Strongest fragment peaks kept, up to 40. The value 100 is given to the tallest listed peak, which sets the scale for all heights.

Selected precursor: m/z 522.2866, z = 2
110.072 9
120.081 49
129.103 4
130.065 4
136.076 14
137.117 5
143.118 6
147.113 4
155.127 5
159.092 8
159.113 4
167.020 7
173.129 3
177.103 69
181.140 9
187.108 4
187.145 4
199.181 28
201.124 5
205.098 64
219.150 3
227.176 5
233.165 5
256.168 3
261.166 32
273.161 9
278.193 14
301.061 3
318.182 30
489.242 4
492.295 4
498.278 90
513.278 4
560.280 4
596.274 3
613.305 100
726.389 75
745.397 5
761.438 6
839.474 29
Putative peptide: GFLIDGYPR[+6.0201], 99%
PTMs: a heavy SILAC label on R9
Calculated monoisotopic mass: 1042.5543 Da
Precursor error: +4.2 ppm
Cleavages seen: 6 of 8
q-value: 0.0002
Residues whose order the peaks leave open: G1-F2, G6-Y7
Peak annotations: 120.081 -> immonium F, 136.076 -> immonium Y, 177.103 -> a2+, 181.140 -> y1+, 199.181 -> internal LI-CO, 205.098 -> b2+, 227.176 -> internal LI, 261.166 -> y2-NH3+, 278.193 -> y2+, 318.182 -> b3+, 498.278 -> y4+, 513.278 -> parent-H2O++, 596.274 -> y5-NH3+, 613.305 -> y5+, 726.389 -> y6+, 839.474 -> y7+

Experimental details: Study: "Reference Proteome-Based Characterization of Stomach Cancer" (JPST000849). In terms of species, the sample is from Homo sapiens. Sample details: strain: SNU-16; material: cells; health: stomach cancer; fraction: fraction 6. Enzymatic digestion was performed using trypsin. Instrument and fragmentation method: Q Exactive, HCD.